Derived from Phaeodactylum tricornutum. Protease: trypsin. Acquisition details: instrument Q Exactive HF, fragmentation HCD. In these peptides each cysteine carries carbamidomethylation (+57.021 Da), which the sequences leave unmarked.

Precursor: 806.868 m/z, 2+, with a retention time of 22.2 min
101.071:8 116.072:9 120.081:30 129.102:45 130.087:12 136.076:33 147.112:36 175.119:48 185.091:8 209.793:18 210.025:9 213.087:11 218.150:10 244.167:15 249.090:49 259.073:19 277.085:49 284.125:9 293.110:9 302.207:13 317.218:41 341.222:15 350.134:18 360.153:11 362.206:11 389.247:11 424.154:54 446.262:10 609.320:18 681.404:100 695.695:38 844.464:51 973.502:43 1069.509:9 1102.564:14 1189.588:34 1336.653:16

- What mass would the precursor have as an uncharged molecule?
  Neutral mass: 1611.721 Da; formula: (m/z − 1.00728) × 2.

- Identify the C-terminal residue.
  Lysine, K.

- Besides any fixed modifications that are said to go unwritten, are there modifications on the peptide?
  Yes. Modification list: oxidation on M1.

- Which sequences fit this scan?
  M[Oxidation]EFSEEYPSRPPK, near certain

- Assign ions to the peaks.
  120.081 = imm F | 129.102 = y1-H2O | 130.087 = y1-NH3 | 136.076 = imm Y | 147.112 = y1 | 185.091 = int PS | 213.087 = b2-CH4SO | 244.167 = y2 | 249.090 = a2 | 259.073 = b2-H2O | 277.085 = b2 | 293.110 = int EY | 341.222 = y3 | 360.153 = b3-CH4SO | 424.154 = b3 | 681.404 = y6 | 844.464 = y7 | 973.502 = y8 | 1102.564 = y9 | 1189.588 = y10 | 1336.653 = y11

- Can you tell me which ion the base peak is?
  At m/z 681.404 the ion is y6, which denotes the last 6 residues (PSRPPK), charge 1+.

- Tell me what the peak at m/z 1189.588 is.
  The ion y10 accounts for m/z 1189.588: the last 10 residues (SEEYPSRPPK), charge 1+.

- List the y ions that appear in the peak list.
  y1, y2, y3, y6, y7, y8, y9, y10 and y11.